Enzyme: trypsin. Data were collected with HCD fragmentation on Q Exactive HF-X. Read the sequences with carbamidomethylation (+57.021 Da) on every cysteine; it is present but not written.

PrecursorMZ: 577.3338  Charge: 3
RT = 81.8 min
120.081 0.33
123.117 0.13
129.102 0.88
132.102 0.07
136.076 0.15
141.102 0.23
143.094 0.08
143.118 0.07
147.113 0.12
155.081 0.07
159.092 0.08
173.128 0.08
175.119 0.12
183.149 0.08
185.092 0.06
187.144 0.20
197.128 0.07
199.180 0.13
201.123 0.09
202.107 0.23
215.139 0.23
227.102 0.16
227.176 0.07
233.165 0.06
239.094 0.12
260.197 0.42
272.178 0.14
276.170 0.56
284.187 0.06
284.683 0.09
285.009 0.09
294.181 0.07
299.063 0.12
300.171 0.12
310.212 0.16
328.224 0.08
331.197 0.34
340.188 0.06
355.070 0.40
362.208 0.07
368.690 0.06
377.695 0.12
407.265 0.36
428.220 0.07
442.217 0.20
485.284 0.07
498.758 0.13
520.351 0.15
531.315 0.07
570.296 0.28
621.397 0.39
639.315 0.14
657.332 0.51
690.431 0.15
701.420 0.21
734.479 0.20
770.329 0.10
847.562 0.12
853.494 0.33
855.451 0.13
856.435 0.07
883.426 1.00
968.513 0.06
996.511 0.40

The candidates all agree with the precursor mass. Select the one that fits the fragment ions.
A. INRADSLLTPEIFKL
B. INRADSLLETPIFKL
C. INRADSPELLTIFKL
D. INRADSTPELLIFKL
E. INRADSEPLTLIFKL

The peptide is INRADSPELLTIFKL (C). Matched b and y ions: 6 for A, 6 for B, 14 for C, 7 for D and 12 for E.

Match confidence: firm, 99%
Assignments:
120.081	imm(F)
132.102	y1
185.092	int SP
187.144	int LT-28
197.128	int LT-18
199.180	int LL-28
215.139	int LT
227.102	int PE
227.176	int LL
260.197	y2
276.170	int FK
310.212	int LLT-18
328.224	int LLT
340.188	int PEL
362.208	int TIF
368.690	b7-18(2+)
377.695	b7(2+)
407.265	y3
442.217	b8(2+)
498.758	b9(2+)
520.351	y4
570.296	b5
621.397	y5
639.315	b6-18
657.332	b6
734.479	y6
847.562	y7
883.426	b8
968.513	a9
996.511	b9